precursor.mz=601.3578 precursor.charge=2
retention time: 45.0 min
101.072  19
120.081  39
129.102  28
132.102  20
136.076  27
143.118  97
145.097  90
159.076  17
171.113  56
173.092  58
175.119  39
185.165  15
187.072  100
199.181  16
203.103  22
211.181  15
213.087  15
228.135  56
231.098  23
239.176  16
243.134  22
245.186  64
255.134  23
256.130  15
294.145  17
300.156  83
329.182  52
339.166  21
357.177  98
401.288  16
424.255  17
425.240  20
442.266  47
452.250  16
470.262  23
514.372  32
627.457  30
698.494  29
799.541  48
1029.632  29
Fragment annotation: 145.097 (a2), 173.092 (b2), 799.541 (y7), 175.119 (y1), 514.372 (y4), 627.457 (y5), 698.494 (y6), 1029.632 (y9), 401.288 (y3), 256.130 (b3-H2O)
Sequence: TATETAILLLR (very likely, 90%)
Modified residues: none
Chemical formula: C53H96N14O17
Calculated monoisotopic mass: 1200.7078 Da
Share of listed intensity explained: 26%
Cleavages seen: 7 of 10
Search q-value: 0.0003

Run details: Source species: Macrostomum lignano. The sample: strain: DV1. Protein cleavage by trypsin. The spectra come from Q Exactive, and fragmentation was by HCD.